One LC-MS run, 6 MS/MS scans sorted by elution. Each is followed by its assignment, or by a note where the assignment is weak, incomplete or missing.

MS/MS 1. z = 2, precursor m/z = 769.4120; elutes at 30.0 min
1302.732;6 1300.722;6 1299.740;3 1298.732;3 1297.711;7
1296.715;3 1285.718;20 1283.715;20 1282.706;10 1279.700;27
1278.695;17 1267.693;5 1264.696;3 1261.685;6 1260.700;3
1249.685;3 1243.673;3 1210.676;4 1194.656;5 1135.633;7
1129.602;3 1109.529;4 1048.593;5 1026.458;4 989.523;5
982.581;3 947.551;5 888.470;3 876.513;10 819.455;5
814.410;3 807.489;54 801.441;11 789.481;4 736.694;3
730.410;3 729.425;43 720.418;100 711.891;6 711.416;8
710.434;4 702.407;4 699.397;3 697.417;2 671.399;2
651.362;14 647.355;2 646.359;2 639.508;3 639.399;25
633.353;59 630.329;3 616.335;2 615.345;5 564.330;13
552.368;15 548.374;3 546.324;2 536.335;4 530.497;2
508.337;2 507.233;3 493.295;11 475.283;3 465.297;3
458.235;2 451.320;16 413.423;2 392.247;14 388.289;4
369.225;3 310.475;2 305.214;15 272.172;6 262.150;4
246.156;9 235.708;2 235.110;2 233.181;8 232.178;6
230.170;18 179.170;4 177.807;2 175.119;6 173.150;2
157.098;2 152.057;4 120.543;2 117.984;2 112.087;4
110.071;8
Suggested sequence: (tmtpro)-STAS(ph)PASTK(tmtpro) (confident, 99%)
Explained peaks: [(720.418, "precursor-H3PO4++"), (633.353, "b4-H3PO4"), (807.489, "y5"), (639.399, "y3"), (451.320, "y1"), (552.368, "y2"), (305.214, "cleaved tag"), (392.247, "b1"), (564.330, "b3"), (493.295, "b2"), (801.441, "b6-H3PO4"), (876.513, "y6-H3PO4"), (947.551, "y7-H3PO4"), (1048.593, "y8-H3PO4"), (989.523, "b8-H3PO4"), (536.335, "a3"), (710.434, "y4"), (789.481, "y5-H2O"), (465.297, "a2"), (730.410, "b5-H3PO4"), (475.283, "b2-H2O"), (888.470, "b7-H3PO4"), (546.324, "b3-H2O")]

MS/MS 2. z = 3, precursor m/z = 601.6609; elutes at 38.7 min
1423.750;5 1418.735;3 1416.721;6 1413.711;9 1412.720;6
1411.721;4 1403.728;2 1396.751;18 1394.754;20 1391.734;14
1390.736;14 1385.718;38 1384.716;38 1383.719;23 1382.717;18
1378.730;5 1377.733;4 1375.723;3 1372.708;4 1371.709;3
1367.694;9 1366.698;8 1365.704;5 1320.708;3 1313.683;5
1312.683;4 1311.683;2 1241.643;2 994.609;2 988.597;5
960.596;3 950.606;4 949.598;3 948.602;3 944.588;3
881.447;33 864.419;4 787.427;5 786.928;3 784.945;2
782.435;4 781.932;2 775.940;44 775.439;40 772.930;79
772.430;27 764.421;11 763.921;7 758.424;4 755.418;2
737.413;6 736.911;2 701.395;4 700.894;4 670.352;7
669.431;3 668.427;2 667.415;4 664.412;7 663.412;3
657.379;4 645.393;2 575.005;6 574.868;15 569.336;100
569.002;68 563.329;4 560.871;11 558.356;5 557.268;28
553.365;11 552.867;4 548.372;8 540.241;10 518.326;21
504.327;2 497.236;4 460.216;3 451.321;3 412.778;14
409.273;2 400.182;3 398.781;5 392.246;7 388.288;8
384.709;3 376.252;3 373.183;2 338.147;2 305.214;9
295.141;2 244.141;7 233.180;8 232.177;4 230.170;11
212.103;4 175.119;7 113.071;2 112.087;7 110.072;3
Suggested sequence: (tmtpro)-SK(tmtpro)PNLPSES(ph)R (probable, 90%); alternatively (tmtpro)-SK(tmtpro)PNLPS(ph)ESR (unlikely, 5%)
Explained peaks for the leading candidate: [(569.336, "precursor-H3PO4+++ M+1"), (569.002, "precursor-H3PO4+++"), (881.447, "y8-H3PO4"), (557.268, "y5-H3PO4"), (518.326, "b4++"), (574.868, "b5++"), (412.778, "b2++"), (305.214, "cleaved tag"), (175.119, "y1"), (392.246, "b1"), (244.141, "y2-H3PO4"), (112.087, "immonium R-NH3"), (670.352, "y6-H3PO4"), (1411.721, "y9"), (657.379, "y9-H3PO4++"), (460.216, "y4-H3PO4"), (373.183, "y3-H3PO4")]

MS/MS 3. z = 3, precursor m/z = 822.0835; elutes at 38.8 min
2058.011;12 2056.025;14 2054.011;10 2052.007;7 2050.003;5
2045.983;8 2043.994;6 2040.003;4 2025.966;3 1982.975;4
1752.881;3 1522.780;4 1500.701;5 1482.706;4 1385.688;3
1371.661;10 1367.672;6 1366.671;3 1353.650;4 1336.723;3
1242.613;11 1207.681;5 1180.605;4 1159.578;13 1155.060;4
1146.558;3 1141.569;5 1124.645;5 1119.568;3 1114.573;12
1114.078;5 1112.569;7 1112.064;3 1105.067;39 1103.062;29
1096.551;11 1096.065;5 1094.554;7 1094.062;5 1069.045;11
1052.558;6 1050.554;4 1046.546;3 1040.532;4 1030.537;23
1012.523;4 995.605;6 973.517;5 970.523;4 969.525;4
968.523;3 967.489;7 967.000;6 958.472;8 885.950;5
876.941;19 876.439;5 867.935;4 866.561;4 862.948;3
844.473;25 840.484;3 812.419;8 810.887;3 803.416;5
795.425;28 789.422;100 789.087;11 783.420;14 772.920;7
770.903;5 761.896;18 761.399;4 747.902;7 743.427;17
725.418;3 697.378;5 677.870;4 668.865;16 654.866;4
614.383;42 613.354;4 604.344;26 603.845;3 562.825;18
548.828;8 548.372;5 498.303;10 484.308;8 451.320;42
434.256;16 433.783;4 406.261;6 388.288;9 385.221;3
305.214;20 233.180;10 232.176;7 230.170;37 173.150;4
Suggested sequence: (tmtpro)-EK(tmtpro)EET(ph)EGETEYK(tmtpro) (confident, 99%)
Explained peaks: [(789.422, "precursor-H3PO4+++"), (614.383, "y2"), (451.320, "y1"), (604.344, "b5-H3PO4++"), (844.473, "y4"), (1030.537, "y6"), (305.214, "cleaved tag"), (876.941, "b10-H3PO4++"), (562.825, "b4++"), (761.896, "b8-H3PO4++"), (743.427, "y3"), (434.256, "b1"), (668.865, "b6-H3PO4++"), (1159.578, "y7"), (1242.613, "y8-H3PO4"), (498.303, "b3++"), (1371.661, "y9-H3PO4"), (958.472, "b11-H3PO4++"), (812.419, "b9-H3PO4++"), (995.605, "b3"), (967.000, "y11-H3PO4++"), (406.261, "a1"), (973.517, "y5"), (1500.701, "y10-H3PO4"), (1141.569, "y7-H2O"), (1124.645, "b4"), (697.378, "b7-H3PO4++"), (1207.681, "b5-H3PO4"), (1012.523, "y6-H2O"), (1522.780, "b8-H3PO4"), (433.783, "b2++"), (866.561, "b2"), (1336.723, "b6-H3PO4"), (725.418, "y3-H2O"), (810.887, "b8++"), (1752.881, "b10-H3PO4")]

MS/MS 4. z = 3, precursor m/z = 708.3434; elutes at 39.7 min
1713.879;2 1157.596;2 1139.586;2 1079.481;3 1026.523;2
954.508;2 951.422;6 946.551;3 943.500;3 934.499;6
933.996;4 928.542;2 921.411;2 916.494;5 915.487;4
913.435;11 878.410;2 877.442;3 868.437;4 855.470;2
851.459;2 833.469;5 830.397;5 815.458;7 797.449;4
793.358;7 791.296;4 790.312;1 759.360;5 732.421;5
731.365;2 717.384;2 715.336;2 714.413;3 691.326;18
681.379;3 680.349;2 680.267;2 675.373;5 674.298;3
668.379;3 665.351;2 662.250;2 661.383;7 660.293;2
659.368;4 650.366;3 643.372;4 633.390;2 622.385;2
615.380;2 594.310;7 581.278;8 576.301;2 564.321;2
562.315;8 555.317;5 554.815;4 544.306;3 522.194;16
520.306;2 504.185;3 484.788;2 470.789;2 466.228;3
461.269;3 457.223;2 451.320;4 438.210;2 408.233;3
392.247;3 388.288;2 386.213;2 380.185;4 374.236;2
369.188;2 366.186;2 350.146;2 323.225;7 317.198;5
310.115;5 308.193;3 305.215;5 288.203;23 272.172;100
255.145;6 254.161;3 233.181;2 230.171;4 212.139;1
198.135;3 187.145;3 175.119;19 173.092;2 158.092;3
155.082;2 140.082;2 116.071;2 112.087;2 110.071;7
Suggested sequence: (tmtpro)-SS(ph)TVATLQGTPDHGDPR (likely, 75%); alternatively (tmtpro)-SST(ph)VATLQGTPDHGDPR (unlikely, 15%); alternatively (tmtpro)-S(ph)STVATLQGTPDHGDPR (unlikely, 10%)
Explained peaks for the leading candidate: [(272.172, "y2"), (175.119, "y1"), (522.194, "internal PDHGD"), (913.435, "b6-H2O"), (562.315, "b3-H3PO4"), (581.278, "y5"), (793.358, "y7"), (661.383, "b4-H3PO4"), (110.071, "immonium H"), (951.422, "y9"), (255.145, "y2-NH3"), (310.115, "internal DHG"), (759.360, "b4"), (732.421, "b5-H3PO4"), (305.215, "cleaved tag"), (830.397, "b5"), (833.469, "b6-H3PO4"), (461.269, "b2-H3PO4"), (392.247, "b1"), (1079.481, "y10"), (254.161, "y2-H2O"), (877.442, "b15-H3PO4++"), (158.092, "y1-NH3"), (946.551, "b7-H3PO4"), (660.293, "b3"), (112.087, "immonium R-NH3"), (731.365, "a4"), (369.188, "y3-H2O"), (173.092, "internal AT"), (350.146, "internal PDH"), (155.082, "internal AT-H2O"), (1026.523, "b7-H2O")]

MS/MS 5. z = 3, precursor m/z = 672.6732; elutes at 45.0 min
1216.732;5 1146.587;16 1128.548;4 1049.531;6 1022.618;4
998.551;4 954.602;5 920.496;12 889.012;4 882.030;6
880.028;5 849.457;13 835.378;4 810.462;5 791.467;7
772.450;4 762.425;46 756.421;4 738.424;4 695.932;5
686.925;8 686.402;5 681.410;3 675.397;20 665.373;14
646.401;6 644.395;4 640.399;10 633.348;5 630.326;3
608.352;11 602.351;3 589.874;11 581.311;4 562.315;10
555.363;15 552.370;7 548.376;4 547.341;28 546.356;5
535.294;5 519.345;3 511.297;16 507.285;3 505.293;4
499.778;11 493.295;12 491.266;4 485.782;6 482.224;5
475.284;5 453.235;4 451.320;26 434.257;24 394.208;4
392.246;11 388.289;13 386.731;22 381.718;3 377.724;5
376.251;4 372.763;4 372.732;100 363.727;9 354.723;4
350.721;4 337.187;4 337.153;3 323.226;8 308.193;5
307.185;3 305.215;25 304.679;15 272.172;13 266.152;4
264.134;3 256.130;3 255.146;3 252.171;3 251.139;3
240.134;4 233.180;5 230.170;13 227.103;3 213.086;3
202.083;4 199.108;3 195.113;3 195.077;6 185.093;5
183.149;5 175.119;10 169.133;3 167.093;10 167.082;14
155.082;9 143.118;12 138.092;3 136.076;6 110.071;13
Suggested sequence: (tmtpro)-STLS(ph)PPEASPGPPAAPR (confident, 98%)
Explained peaks: [(762.425, "y8"), (305.215, "cleaved tag"), (675.397, "b4-H3PO4"), (1146.587, "y12"), (511.297, "y5"), (304.679, "y6++"), (665.373, "y7"), (272.172, "y2"), (849.457, "y9"), (493.295, "b2"), (920.496, "y10"), (392.246, "b1"), (608.352, "y6"), (175.119, "y1"), (1049.531, "y11"), (475.284, "b2-H2O"), (482.224, "internal PPEAS"), (998.551, "b7-H3PO4"), (266.152, "internal PPA"), (240.134, "internal PAA"), (337.187, "internal PPAA"), (772.450, "b5-H3PO4"), (381.718, "y8++"), (255.146, "y2-NH3"), (256.130, "internal ASP")]

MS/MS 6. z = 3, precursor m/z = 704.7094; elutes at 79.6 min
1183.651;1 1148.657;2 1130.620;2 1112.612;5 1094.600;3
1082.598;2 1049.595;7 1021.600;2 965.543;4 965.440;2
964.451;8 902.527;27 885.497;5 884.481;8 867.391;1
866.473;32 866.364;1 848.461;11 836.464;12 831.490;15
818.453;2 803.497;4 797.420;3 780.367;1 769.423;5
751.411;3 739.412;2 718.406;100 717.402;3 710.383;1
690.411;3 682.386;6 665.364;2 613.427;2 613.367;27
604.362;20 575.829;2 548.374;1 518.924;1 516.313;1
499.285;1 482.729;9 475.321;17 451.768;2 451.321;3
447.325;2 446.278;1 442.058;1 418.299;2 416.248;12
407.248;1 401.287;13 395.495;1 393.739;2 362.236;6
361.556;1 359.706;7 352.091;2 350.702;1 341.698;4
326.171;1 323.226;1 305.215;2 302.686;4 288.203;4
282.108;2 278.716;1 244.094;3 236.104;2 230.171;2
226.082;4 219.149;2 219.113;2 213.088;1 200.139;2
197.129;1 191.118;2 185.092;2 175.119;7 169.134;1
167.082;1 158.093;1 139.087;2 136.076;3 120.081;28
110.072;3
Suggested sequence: (tmtpro)-GIENLAFVPSS(ph)PDILR (confident, 99%)
Explained peaks: [(718.406, "b4"), (866.473, "y8-H3PO4"), (120.081, "immonium F"), (613.367, "y5"), (902.527, "b6"), (604.362, "b3"), (475.321, "b2"), (831.490, "b5"), (401.287, "y3"), (482.729, "y8++"), (964.451, "y8"), (1049.595, "b7"), (175.119, "y1"), (362.236, "b1"), (682.386, "y6-H3PO4"), (1112.612, "y10-H3PO4"), (769.423, "y7-H3PO4"), (885.497, "b6-NH3"), (965.543, "y9-H3PO4"), (341.698, "y6-H3PO4++"), (226.082, "internal EN-H2O"), (803.497, "a5"), (288.203, "y2"), (244.094, "internal EN"), (690.411, "a4"), (352.091, "internal PSS(ph)"), (447.325, "a2"), (185.092, "internal PS"), (305.215, "cleaved tag"), (1148.657, "b8"), (219.113, "internal AF"), (1021.600, "a7"), (191.118, "internal AF-CO"), (867.391, "y7"), (167.082, "internal PS-H2O"), (169.134, "internal VP-CO"), (213.088, "internal PD"), (499.285, "y4-NH3"), (326.171, "internal PDI"), (516.313, "y4"), (1183.651, "y11-H3PO4"), (197.129, "internal VP"), (780.367, "y6"), (158.093, "y1-NH3")]

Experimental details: Source species: Homo sapiens. Experimental condition: strain: HEC-50B; material: cells; time: 12 days culture; extract: phosphopeptides (Fe-NTA enrichment); mixed conditions: wild type and MAPK14 knockout, 2D monolayer and 3D spheroid; fraction: 2. Proteolysis was carried out with trypsin. Peptides were fragmented with HCD and the spectra were recorded on Orbitrap Exploris 480.